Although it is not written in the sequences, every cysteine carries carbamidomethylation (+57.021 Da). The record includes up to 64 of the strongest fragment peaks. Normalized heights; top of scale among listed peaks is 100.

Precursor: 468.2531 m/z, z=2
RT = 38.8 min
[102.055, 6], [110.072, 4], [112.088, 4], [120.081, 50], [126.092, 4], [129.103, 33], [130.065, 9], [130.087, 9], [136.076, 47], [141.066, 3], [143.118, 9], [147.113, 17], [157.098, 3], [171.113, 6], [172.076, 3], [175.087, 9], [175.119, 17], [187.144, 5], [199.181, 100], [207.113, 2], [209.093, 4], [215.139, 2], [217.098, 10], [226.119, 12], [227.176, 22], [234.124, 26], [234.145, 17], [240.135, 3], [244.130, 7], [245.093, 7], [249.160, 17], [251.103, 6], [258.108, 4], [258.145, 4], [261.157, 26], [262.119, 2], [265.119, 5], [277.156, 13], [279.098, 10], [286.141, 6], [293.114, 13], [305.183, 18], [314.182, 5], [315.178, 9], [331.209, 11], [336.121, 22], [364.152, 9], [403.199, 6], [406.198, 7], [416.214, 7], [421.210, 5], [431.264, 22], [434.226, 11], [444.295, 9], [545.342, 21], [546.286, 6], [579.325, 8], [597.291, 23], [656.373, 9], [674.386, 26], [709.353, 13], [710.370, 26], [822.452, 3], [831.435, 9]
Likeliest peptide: NFETLGVR 99%
Elemental formula: C41H66N12O13; Calculated mass: 934.4872 Da; Intensity explained: 23%; Cleavages seen: 5 of 7; Protein: Purine nucleoside phosphorylase (HMPREF9195_00409, A0AA87TFM3); Protein positions: 145-152; Stretches of unproven order: N1-F2, G6-V7
Marked peaks: 120.081 (F immonium), 674.386 (y6), 234.124 (a2), 545.342 (y5), 175.119 (y1), 331.209 (y3), 656.373 (y6-H2O), 444.295 (y4), 245.093 (b2-NH3), 102.055 (E immonium), 314.182 (y3-NH3), 112.088 (R-NH3 immonium), 262.119 (b2)

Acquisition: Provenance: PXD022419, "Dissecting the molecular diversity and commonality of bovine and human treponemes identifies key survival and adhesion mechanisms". Experimental condition: material: cell pellet. The proteins had been digested by trypsin. Which instrument? Q Exactive.